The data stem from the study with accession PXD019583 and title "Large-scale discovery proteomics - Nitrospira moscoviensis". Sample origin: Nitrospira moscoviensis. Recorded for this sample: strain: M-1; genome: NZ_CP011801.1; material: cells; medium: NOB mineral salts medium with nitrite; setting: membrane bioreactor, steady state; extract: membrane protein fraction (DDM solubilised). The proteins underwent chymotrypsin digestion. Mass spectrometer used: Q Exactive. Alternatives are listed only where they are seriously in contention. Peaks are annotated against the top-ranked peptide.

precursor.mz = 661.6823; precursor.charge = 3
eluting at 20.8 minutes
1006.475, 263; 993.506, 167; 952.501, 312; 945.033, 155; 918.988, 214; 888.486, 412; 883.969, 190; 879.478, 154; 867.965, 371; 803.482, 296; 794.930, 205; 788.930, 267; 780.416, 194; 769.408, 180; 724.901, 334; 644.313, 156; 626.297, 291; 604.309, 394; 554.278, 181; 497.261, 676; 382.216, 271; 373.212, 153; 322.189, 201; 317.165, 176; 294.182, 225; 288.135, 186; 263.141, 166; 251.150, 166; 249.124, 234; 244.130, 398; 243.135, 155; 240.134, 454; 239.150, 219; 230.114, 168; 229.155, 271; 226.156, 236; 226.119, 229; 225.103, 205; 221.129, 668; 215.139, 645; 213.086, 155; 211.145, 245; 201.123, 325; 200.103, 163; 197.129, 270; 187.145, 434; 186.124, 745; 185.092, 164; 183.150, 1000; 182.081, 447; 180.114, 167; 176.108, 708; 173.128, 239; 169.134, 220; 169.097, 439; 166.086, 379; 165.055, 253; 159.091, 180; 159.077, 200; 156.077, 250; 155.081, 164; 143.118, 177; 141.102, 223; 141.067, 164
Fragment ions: y1 (166.086) | y2 (322.189) | y3(2+) (226.119) | y6(2+) (382.216) | y8 (993.506) | y8(2+) (497.261) | y10(2+) (604.309) | y12(2+) (724.901) | y13(2+) (788.930) | y15(2+) (867.965) | b2 (249.124) | y6-H2O(2+) (373.212) | y13-NH3(2+) (780.416) | b3-H2O (288.135) | a2 (221.129)
Match: FTGTQKIVDTEGRVERF, 99%
Mods: none
Molecular formula: C87H139N25O28
Precursor mass error: +1.5 ppm
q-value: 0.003
Protein: Large ribosomal subunit protein bL31 (rpmE, A0A0K2G8I7)
Residues: 43-59
Species: Nitrospira moscoviensis